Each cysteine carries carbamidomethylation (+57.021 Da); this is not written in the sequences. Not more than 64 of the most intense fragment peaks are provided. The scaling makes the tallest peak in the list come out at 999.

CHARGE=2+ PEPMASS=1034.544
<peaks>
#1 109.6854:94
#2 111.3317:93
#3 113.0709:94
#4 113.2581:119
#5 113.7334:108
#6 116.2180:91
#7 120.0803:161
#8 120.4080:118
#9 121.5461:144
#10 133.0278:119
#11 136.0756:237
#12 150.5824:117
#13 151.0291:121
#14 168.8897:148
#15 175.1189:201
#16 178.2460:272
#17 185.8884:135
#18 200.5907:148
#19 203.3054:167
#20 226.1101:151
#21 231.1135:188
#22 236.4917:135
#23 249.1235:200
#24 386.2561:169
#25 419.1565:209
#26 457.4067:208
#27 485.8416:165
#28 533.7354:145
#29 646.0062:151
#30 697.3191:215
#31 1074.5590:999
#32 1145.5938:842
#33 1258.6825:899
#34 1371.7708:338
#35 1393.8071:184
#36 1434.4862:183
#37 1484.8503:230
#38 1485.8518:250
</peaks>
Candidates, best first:
1. DGYTFLLIAPFLEVAQDR	0.90
Modified residues: none | Molecular formula: C97H146N22O28 | Monoisotopic mass: 2067.0677 Da | Share of listed intensity explained: 58% | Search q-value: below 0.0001 | Measured neutral mass: 2067.073 Da
Peaks accounted for: y(1) 175.12, y(9) 1074.56, y(10) 1145.59, y(11) 1258.68, y(12) 1371.77, y(13) 1484.85, b(6) 697.32, b(4)-H2O 419.16, int. TF-H2O 231.11, int. TF 249.12, immonium F 120.08, immonium Y 136.08, y(13) iso1 1485.85

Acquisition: Species: Prevotella intermedia ATCC 25611 = DSM 20706. The sample: strain: ATCC 25611; medium: brain-heart infusion and tryptic soy broth with hemin, vitamin K and cysteine; time: 24 h growth. Proteolysis: trypsin. The instrument was Orbitrap Fusion Lumos.